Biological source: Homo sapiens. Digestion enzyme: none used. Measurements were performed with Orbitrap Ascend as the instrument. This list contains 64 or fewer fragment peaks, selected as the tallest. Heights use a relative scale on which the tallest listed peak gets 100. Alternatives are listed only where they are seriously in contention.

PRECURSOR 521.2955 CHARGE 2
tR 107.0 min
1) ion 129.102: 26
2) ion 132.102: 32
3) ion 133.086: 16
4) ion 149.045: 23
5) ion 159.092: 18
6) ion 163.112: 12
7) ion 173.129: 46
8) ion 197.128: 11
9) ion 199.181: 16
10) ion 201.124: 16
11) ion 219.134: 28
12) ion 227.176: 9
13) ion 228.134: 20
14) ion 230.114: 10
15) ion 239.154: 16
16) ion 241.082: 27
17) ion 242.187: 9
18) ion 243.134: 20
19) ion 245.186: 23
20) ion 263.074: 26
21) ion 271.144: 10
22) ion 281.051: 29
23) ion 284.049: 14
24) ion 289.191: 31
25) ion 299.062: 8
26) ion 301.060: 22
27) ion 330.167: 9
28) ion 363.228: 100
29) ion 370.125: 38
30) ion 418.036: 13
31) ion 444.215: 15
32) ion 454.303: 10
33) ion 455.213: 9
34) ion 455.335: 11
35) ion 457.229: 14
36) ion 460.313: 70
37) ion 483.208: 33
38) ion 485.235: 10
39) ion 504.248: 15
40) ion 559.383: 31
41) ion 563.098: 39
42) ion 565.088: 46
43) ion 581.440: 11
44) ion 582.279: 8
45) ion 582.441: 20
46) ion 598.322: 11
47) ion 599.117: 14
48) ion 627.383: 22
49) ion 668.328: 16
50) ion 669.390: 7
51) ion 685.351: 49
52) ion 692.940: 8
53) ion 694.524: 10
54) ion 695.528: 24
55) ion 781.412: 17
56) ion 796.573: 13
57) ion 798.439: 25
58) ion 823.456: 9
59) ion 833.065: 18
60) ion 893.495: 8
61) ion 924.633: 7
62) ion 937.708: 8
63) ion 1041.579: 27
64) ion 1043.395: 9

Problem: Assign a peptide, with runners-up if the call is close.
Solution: [-17.0265]-QEELVKISL
ID confidence: 99%

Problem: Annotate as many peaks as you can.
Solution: y1 = 132.102 | y2-H2O = 201.124 | y2 = 219.134 | b2 = 241.082 | b3 = 370.125 | a4 = 455.213 | y4 = 460.313 | b4 = 483.208 | y5 = 559.383 | b5 = 582.279 | b7 = 823.456 | precursor = 1041.579

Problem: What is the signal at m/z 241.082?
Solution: m/z 241.082 corresponds to b2, i.e. the first 2 residues (QE), charge 1+.